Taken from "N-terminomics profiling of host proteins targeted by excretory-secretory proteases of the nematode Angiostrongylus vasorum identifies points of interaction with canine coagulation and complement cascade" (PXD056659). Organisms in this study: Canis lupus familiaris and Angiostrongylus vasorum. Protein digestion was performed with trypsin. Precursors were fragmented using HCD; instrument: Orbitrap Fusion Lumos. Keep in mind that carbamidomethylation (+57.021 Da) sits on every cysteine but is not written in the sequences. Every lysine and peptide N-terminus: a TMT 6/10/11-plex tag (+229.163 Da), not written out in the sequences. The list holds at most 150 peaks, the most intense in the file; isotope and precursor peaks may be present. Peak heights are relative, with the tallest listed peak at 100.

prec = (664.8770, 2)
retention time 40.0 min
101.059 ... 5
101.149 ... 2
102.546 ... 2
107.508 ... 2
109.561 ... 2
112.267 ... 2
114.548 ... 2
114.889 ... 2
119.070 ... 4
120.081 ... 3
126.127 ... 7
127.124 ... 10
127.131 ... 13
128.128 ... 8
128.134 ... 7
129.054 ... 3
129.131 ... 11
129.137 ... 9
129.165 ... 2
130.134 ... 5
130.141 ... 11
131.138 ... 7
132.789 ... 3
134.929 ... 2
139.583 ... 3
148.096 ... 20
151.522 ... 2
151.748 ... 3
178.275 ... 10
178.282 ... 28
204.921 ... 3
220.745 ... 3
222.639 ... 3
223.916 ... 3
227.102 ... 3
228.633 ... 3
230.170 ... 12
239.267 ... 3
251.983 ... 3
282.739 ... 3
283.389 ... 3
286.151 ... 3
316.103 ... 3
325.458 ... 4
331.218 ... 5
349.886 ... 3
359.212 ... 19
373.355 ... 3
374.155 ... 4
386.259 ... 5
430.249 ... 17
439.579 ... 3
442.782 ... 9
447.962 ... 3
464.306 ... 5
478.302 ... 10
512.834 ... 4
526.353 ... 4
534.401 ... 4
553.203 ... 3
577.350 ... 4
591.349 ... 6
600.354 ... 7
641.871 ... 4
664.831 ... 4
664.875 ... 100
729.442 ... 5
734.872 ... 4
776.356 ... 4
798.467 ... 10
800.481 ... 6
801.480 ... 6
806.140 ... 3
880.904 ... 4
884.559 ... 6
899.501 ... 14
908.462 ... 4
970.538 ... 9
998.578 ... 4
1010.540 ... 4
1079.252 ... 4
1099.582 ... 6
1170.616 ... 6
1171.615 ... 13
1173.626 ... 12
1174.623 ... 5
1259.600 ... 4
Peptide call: EAPKAPEE
Assignment confidence: 0.90
Other possibilities: none in contention
Modified residues: only the fixed ones
Elemental formula: C53[13C]8H99N11[15N]2O19
Monoisotopic mass: 1327.7389 Da
Share of listed intensity explained: 50%
Bond coverage: 5 of 7
Observed mass: 1327.739 Da
Peptide ends: one end was not made by the enzyme
Residues whose order the peaks leave open: P3-K4, P6-E7
Fragment matches:
- reporter ion, 126.127
- reporter ion, 127.124
- reporter ion, 127.131
- reporter ion, 128.128
- reporter ion, 128.134
- reporter ion, 129.131
- reporter ion, 129.137
- reporter ion, 130.134
- reporter ion, 130.141
- reporter ion, 131.138
- tag ion, 230.170
- a1, 331.218
- b1, 359.212
- y3, 374.155
- b2, 430.249
- b4^2, 442.782
- b5^2, 478.302
- int. APK, 526.353
- b7^2, 591.349
- parent^2, 664.875
- b4, 884.559
- y6, 899.501
- y7, 970.538